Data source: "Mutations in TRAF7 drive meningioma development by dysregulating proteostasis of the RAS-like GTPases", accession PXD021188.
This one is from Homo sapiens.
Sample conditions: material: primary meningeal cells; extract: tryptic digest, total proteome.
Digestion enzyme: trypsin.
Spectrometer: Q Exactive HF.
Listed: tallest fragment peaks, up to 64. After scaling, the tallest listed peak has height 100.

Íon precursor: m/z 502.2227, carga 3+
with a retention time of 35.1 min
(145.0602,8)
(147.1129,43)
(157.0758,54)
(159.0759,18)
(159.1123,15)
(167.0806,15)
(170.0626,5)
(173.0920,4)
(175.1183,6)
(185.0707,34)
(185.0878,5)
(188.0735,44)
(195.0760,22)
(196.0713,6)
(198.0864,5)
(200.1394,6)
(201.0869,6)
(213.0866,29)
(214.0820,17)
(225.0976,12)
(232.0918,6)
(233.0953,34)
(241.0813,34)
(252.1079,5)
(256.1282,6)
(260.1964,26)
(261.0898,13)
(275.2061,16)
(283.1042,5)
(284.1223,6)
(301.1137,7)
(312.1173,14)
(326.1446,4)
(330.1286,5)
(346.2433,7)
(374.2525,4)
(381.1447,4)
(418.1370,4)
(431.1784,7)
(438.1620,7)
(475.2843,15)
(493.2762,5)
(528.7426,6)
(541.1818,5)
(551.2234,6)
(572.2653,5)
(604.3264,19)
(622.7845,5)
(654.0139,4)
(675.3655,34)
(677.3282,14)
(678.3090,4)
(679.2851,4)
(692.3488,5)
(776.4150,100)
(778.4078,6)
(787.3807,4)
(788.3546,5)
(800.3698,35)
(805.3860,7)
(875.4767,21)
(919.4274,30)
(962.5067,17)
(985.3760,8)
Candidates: {"METSHNQC[Carbamidomethyl]QELK": 0.99}
Elemental formula: C59H97N19O23S2
Error: +1.1 ppm
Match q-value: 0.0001
From protein: CAP-Gly domain-containing linker protein 1 (CLIP1, P30622)
Organism: Homo sapiens
Fragment matches:
(145.0602,8) = ?
(147.1129,43) = y1
(157.0758,54) = ?
(159.0759,18) = ?
(159.1123,15) = ?
(167.0806,15) = ?
(170.0626,5) = ?
(173.0920,4) = ?
(175.1183,6) = ?
(185.0707,34) = ?
(185.0878,5) = ?
(188.0735,44) = ?
(195.0760,22) = ?
(196.0713,6) = ?
(198.0864,5) = ?
(200.1394,6) = ?
(201.0869,6) = ?
(213.0866,29) = ?
(214.0820,17) = ?
(225.0976,12) = ?
(232.0918,6) = ?
(233.0953,34) = a2
(241.0813,34) = ?
(252.1079,5) = ?
(256.1282,6) = ?
(260.1964,26) = y2
(261.0898,13) = b2
(275.2061,16) = ?
(283.1042,5) = ?
(284.1223,6) = ?
(301.1137,7) = ?
(312.1173,14) = ?
(326.1446,4) = internal-TSH
(330.1286,5) = ?
(346.2433,7) = ?
(374.2525,4) = ?
(381.1447,4) = ?
(418.1370,4) = internal-C[Carbamidomethyl]QE
(431.1784,7) = ?
(438.1620,7) = ?
(475.2843,15) = ?
(493.2762,5) = ?
(528.7426,6) = y8(2+)
(541.1818,5) = ?
(551.2234,6) = ?
(572.2653,5) = y9(2+)
(604.3264,19) = ?
(622.7845,5) = y10(2+)
(654.0139,4) = ?
(675.3655,34) = ?
(677.3282,14) = y5
(678.3090,4) = y11-H2O(2+)
(679.2851,4) = ?
(692.3488,5) = ?
(776.4150,100) = ?
(778.4078,6) = ?
(787.3807,4) = y6-H2O
(788.3546,5) = y6-NH3
(800.3698,35) = ?
(805.3860,7) = y6
(875.4767,21) = ?
(919.4274,30) = y7
(962.5067,17) = ?
(985.3760,8) = ?